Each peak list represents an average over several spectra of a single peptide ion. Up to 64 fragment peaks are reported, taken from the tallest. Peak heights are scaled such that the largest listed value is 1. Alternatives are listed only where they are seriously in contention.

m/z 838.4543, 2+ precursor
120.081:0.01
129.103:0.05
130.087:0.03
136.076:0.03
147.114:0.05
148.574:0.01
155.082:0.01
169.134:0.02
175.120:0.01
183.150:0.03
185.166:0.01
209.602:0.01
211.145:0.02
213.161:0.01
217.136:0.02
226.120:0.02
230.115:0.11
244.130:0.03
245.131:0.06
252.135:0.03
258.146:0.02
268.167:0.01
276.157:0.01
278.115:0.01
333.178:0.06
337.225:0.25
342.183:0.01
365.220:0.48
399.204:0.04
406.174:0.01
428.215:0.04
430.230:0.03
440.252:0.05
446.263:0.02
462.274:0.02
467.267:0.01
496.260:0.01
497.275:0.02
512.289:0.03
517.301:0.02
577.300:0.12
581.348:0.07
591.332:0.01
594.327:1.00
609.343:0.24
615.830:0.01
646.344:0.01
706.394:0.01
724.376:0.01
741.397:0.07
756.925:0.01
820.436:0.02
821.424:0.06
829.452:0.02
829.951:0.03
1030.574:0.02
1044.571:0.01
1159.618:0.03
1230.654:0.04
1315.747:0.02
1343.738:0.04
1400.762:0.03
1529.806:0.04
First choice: YNQLIRIEEALGEK (prob. 99%)
Modifications: none
Monoisotopic mass: 1674.8941 Da
Matched intensity: 17%
Backbone bonds with an ion: 10 of 13
Species: Escherichia coli
Fragment assignments:
120.081:0.01 (?)
129.103:0.05 (y1-H2O)
130.087:0.03 (y1-NH3)
136.076:0.03 (imm. Y)
147.114:0.05 (y1)
148.574:0.01 (?)
155.082:0.01 (?)
169.134:0.02 (?)
175.120:0.01 (?)
183.150:0.03 (?)
185.166:0.01 (?)
209.602:0.01 (?)
211.145:0.02 (?)
213.161:0.01 (?)
217.136:0.02 (?)
226.120:0.02 (?)
230.115:0.11 (?)
244.130:0.03 (?)
245.131:0.06 (?)
252.135:0.03 (?)
258.146:0.02 (y2-H2O)
268.167:0.01 (?)
276.157:0.01 (y2)
278.115:0.01 (b2)
333.178:0.06 (y3)
337.225:0.25 (?)
342.183:0.01 (?)
365.220:0.48 (?)
399.204:0.04 (?)
406.174:0.01 (b3)
428.215:0.04 (?)
430.230:0.03 (?)
440.252:0.05 (?)
446.263:0.02 (y4)
462.274:0.02 (?)
467.267:0.01 (?)
496.260:0.01 (?)
497.275:0.02 (?)
512.289:0.03 (?)
517.301:0.02 (y5)
577.300:0.12 (?)
581.348:0.07 (?)
591.332:0.01 (?)
594.327:1.00 (?)
609.343:0.24 (?)
615.830:0.01 (b10^2)
646.344:0.01 (y6)
706.394:0.01 (?)
724.376:0.01 (?)
741.397:0.07 (?)
756.925:0.01 (y13^2)
820.436:0.02 (?)
821.424:0.06 (?)
829.452:0.02 (parent-H2O^2)
829.951:0.03 (parent-NH3^2)
1030.574:0.02 (b8)
1044.571:0.01 (y9)
1159.618:0.03 (b9)
1230.654:0.04 (b10)
1315.747:0.02 (a11)
1343.738:0.04 (b11)
1400.762:0.03 (b12)
1529.806:0.04 (b13)

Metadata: Sample from Escherichia coli. Fragmentation technique: HCD.